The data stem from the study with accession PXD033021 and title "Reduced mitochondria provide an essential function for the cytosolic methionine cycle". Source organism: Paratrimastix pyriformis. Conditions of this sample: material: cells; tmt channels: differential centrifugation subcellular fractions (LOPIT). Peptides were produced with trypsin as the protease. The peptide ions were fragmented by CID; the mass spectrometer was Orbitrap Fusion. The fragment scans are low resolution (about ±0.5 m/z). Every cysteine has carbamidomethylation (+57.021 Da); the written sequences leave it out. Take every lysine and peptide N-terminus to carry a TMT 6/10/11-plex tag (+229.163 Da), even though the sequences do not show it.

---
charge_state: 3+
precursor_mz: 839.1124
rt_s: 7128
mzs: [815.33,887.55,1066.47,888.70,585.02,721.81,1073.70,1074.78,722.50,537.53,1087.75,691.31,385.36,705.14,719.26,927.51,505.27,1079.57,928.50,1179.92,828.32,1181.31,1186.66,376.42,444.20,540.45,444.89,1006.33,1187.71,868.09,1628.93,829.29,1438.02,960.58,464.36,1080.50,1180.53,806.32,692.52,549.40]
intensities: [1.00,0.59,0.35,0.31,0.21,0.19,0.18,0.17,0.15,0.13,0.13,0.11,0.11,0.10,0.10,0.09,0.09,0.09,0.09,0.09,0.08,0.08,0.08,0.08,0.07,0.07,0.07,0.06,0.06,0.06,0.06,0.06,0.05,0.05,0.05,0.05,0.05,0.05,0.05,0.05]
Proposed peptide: TPSPSEVSTAQQWPVWEK (highly likely, 90%)
Elemental formula: C109[13C]8H177N25[15N]2O34; Precursor error: -0.3 ppm; Bonds covered: 8 of 17; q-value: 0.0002; Organism: Paratrimastix pyriformis; Precursor neutral mass: 2514.315 Da; Residues the ladder does not order: T1-E6, S8-A10, P14-V15
Assignments:
y1	376.42
y5(2+)	444.20
b7(2+)	464.36
y2	505.27
y6(2+)	537.53
b9-H2O(2+)	549.40
b10-H2O(2+)	585.02
y3	691.31
b12(2+)	721.81
b13(2+)	815.33
b6	828.32
b6 iso1	829.29
y5	887.55
y5 iso1	888.70
b7	927.51
b16(2+)	1006.33
y6	1073.70
b10	1186.66
b10 iso1	1187.71
b13	1628.93